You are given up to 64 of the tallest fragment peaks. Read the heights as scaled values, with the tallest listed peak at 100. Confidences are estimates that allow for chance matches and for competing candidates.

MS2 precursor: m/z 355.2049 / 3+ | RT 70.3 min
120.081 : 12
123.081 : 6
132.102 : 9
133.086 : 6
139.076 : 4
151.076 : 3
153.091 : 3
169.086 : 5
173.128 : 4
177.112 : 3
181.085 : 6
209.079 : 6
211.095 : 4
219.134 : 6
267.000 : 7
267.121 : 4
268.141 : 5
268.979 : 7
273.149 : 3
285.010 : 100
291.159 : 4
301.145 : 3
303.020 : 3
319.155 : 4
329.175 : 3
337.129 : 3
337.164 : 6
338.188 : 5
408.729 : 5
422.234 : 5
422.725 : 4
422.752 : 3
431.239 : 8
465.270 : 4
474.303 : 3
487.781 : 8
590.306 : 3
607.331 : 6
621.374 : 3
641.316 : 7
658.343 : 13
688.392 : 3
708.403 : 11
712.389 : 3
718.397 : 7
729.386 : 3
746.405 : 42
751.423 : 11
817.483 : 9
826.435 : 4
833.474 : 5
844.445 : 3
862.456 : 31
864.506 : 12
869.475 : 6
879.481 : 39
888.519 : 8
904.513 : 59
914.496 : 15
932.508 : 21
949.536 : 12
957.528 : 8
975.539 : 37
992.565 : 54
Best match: AQRSFRVSI
P(correct): 0.99
Modifications: none; Elemental formula: C46H78N16O13; Theoretical neutral mass: 1062.5934 Da; Error: -0.5 ppm; Share of listed intensity explained: 42%; Backbone bonds with an ion: 8 of 8; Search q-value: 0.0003; Protein's organism: Homo sapiens; Stretches of unproven order: none
Interpreted peaks: imm. F (120.081), y1 (132.102), y2 (219.134), y4 (474.303), y8-H2O++ (487.781), b5 (590.306), y5 (621.374), y6 (708.403), b6-NH3 (729.386), b6 (746.405), y7 (864.506), a8 (904.513), b8-H2O (914.496), b8 (932.508), y8-NH3 (975.539), y8 (992.565)

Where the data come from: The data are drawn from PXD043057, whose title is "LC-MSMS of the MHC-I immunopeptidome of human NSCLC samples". Organism(s): Homo sapiens. Conditions of this sample: material: lung tumor tissue; clinical group: non-small cell lung carcinoma; extract: MHC class I immunoprecipitation (W6/32), eluted peptides. A protease was not used on the sample before the peptides were measured. Acquired on orbitrap.